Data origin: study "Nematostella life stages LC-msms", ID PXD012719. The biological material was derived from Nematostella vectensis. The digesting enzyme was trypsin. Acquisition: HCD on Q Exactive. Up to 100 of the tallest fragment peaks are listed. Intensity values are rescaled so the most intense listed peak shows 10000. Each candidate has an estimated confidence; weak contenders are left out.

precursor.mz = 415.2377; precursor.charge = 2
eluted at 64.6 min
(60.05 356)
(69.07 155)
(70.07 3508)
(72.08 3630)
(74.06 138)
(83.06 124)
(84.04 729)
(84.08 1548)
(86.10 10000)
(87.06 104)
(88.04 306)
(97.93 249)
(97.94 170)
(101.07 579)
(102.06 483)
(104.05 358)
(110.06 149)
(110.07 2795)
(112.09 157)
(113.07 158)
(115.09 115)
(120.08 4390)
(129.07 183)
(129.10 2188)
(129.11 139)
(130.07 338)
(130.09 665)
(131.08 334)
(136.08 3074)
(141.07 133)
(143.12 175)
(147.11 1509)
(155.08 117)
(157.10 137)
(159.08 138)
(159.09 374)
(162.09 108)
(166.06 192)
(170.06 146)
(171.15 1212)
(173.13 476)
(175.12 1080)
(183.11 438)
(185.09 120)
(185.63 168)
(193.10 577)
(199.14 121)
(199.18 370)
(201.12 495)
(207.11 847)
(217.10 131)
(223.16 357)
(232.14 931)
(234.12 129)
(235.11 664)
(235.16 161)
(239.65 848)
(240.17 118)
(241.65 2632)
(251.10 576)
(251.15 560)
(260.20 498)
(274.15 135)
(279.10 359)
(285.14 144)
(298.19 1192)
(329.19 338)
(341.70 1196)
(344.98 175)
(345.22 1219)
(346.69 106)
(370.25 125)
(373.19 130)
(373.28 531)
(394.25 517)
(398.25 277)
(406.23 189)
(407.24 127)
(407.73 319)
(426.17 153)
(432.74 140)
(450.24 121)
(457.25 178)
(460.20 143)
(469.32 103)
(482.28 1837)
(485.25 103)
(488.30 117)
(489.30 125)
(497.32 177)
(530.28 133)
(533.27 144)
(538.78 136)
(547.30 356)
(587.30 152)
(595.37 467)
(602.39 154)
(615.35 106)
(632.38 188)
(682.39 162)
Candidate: FSIHIGR
Confidence: 0.98
Could also be: -
Modifications: none; Molecular formula: C38H60N12O9; Calculated monoisotopic mass: 828.4606 Da; Bonds covered: 6 of 6; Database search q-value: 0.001; Protein: Nucleoside diphosphate kinase (NEMVEDRAFT_v1g169568, A7SE68); Observed mass: 828.461 Da; Residues whose order the peaks leave open: none
Marked peaks:
- 60.05: imm S
- 86.10: imm L/I
- 110.07: imm H
- 112.09: imm R-NH3
- 120.08: imm F
- 173.13: internal SI-CO
- 175.12: y1
- 183.11: internal SI-H2O
- 201.12: internal SI
- 207.11: a2
- 217.10: b2-H2O
- 223.16: internal IH-CO
- 232.14: y2
- 234.12: b4-H2O++
- 235.11: b2
- 241.65: y4++
- 251.15: internal IH
- 298.19: y5++
- 341.70: y6++
- 345.22: y3
- 406.23: precursor-H2O++
- 482.28: y4
- 485.25: b4
- 595.37: y5
- 682.39: y6